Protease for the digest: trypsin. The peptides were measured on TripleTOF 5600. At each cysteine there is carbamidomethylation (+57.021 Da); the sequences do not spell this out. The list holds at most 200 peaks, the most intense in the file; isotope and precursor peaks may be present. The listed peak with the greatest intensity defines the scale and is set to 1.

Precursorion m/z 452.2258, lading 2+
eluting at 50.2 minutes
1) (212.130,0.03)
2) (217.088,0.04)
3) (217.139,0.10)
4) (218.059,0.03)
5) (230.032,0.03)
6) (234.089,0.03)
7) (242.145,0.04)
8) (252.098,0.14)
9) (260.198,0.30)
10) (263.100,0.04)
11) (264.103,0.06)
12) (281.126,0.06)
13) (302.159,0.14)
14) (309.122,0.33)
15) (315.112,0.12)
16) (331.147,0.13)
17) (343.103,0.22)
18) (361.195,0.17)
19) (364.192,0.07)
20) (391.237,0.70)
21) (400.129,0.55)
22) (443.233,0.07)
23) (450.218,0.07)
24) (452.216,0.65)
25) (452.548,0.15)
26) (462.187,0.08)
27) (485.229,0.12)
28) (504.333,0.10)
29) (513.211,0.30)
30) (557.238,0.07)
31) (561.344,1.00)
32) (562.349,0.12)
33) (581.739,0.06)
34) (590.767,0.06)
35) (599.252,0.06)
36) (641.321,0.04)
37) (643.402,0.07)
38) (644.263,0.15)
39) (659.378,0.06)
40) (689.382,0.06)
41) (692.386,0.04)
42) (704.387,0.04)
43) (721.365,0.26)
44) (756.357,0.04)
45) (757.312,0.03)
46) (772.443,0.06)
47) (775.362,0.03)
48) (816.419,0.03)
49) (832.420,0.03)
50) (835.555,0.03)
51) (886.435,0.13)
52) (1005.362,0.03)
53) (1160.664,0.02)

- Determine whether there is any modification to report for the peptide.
  Yes. Modification entry: cyclisation to pyroglutamate on the N-terminus.

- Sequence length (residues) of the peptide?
  A total of 8 residues.

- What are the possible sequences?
  1. (pyro)-QACGLMIK (prob. 98%)

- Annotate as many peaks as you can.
  int. CG: 218.06
y2: 260.20
a3: 315.11
b3: 343.10
y6++: 361.20
y3: 391.24
b4: 400.13
int. CGLM: 462.19
b5: 513.21
y5: 561.34
y5 M+1: 562.35
b6: 644.26
y6: 721.37